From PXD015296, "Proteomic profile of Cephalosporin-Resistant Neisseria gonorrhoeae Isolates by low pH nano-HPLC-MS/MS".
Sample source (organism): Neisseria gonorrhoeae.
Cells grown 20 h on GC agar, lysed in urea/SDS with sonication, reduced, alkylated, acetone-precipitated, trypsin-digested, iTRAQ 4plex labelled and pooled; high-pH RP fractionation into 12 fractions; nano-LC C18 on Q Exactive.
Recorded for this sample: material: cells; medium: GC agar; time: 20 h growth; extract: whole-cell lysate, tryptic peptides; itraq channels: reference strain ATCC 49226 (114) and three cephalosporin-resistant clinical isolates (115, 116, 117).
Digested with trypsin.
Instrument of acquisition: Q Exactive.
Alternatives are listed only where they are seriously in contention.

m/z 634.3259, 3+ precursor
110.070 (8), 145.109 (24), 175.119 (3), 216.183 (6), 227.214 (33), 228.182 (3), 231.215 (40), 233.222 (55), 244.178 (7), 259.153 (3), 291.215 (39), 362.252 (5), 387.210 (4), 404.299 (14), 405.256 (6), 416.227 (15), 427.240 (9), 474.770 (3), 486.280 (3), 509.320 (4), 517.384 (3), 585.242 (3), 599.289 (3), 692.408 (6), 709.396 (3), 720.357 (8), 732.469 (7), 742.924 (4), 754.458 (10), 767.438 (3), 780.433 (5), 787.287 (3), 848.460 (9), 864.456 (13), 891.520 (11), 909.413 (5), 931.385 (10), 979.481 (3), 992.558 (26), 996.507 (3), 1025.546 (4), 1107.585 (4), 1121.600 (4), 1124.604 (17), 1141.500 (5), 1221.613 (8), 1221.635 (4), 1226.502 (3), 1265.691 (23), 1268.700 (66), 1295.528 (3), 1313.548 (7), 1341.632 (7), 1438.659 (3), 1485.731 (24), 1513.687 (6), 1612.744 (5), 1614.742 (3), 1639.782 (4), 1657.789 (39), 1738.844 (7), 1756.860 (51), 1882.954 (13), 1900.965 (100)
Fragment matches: nothing assigned
Proposed sequence: unknown